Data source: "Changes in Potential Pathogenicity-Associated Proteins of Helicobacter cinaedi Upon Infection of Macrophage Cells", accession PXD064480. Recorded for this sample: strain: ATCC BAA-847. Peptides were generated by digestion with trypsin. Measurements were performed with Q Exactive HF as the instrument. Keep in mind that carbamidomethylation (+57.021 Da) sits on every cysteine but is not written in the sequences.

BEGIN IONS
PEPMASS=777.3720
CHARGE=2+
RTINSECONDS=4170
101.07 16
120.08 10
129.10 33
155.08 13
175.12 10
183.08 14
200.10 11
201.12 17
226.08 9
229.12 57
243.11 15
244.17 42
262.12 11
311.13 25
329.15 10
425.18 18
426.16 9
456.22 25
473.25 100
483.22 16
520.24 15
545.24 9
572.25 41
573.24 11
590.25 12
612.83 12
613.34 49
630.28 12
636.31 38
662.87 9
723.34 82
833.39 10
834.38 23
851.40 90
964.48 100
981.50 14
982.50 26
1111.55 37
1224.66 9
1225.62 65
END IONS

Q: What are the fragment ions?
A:
  175.12 y1
  473.25 y4
  636.31 y5
  723.34 y6
  851.40 y7
  964.48 y8
  1111.55 y9
  329.15 b3
  590.25 b5
  456.22 y4-NH3
  833.39 y7-H2O
  834.38 y7-NH3
  183.08 b2-H2O
  311.13 b3-H2O
  425.18 b4-H2O
  426.16 b4-NH3
  572.25 b5-H2O
  200.10 int. AQ
  243.11 int. QN
  262.12 int. NF
  101.07 immonium Q
  120.08 immonium F

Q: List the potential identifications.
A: EAQNFLQSYPNSR
Confidence in the match: 99%